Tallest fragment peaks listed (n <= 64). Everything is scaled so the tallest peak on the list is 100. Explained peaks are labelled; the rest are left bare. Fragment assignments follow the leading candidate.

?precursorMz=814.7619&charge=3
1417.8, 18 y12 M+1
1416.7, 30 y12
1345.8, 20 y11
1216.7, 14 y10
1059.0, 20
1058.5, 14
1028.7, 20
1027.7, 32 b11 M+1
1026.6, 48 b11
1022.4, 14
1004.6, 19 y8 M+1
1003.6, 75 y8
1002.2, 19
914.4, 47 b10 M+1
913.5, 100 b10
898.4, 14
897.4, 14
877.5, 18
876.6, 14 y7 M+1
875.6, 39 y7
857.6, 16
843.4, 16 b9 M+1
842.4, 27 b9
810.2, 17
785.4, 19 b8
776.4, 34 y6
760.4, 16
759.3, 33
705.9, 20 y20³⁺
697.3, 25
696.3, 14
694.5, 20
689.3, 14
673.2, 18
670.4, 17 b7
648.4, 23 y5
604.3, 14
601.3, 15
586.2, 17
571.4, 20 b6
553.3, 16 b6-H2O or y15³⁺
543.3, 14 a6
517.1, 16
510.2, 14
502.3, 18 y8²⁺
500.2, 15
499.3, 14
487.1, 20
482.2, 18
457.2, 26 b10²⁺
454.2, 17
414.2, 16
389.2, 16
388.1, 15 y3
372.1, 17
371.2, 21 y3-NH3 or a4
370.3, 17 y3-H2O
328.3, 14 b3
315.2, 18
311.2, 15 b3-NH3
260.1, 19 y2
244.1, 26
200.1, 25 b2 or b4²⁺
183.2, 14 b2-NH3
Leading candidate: KAQAGDVDGAIAENVKVQMEQLK (confidence 99%)
Molecular formula: C103H176N30O36S | Monoisotopic mass: 2441.2584 Da | Error: +2.2 ppm | Backbone bonds with an ion: 15 of 22 | Order not fixed by the main ion series: K1-Q3, A4-D6, N14-V15, M19-E20, L22-K23

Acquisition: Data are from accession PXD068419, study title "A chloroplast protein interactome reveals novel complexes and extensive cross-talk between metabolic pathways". Source organism: Chlamydomonas reinhardtii. The sample: material: cells; genotype: expressing Venus-3xFLAG-tagged chloroplast protein; treatment: anti-FLAG affinity purification; medium: TP medium, air bubbling, 150 umol photons m-2 s-1 light; extract: FLAG pull-down eluate, in-gel tryptic digest. The proteins underwent trypsin digestion. Acquisition was done on Orbitrap Fusion Lumos. The fragment scans are low resolution (about ±0.5 m/z).